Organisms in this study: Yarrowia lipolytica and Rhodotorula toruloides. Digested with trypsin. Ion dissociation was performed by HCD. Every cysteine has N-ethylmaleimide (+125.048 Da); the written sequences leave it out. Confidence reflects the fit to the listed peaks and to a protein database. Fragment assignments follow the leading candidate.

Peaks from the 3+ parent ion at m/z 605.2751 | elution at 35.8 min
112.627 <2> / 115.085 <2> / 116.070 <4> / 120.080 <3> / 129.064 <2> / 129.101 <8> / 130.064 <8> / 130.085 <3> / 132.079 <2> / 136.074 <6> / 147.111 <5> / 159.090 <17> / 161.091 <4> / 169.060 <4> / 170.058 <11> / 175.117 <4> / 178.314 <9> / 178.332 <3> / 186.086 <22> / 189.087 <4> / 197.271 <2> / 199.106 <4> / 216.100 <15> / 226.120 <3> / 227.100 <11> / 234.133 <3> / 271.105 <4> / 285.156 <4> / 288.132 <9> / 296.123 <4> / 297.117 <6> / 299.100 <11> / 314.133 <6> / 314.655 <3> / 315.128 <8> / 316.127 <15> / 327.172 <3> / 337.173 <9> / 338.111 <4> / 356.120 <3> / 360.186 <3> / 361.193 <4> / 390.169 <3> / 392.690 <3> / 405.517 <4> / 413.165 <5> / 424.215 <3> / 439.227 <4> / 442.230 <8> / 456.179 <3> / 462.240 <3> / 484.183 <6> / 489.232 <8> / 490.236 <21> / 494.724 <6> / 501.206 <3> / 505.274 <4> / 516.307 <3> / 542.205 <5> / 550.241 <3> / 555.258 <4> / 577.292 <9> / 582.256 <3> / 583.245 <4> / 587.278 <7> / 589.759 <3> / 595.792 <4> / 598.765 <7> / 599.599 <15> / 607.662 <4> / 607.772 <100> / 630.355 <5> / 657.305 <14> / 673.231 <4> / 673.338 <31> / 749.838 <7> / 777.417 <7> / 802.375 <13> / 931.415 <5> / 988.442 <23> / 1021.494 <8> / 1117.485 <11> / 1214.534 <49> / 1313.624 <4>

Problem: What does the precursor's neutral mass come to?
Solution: With 1.00728 as the proton mass, (m/z − 1.00728) × 3 = 1812.803 Da.

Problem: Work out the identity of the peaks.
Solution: 175.12: y(1) +R, 439.23: y(3) +TY, 673.34: y(5) +PH, 337.17: y(5)++, 802.38: y(6) +E, 931.42: y(7) +E, 988.44: y(8) +G, 494.72: y(8)++, 1117.49: y(9) +E, 1214.53: y(10) +P, 607.77: y(10)++, 657.31: y(11)++ +V, 749.84: y(13)++ +GQ, 316.13: b(2) +WE, 501.21: b(4) +GQ, 392.69: y(6)-H2O++, 550.24: y(9)-H2O++, 598.77: y(10)-H2O++, 484.18: b(4)-NH3, 583.25: b(5)-NH3, 288.13: a(2), 599.60: precursor-NH3+++, 186.09: internal GQ, 199.11: internal PE-CO, 227.10: internal PE, 285.16: internal GQV, 297.12: internal EGQ-H2O, 315.13: internal EGQ, 413.17: internal PEGE, 542.21: internal PEGEE, 136.07: immonium Y, 159.09: immonium W

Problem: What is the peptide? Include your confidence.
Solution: WEGQVPEGEEPHTYR - 0.99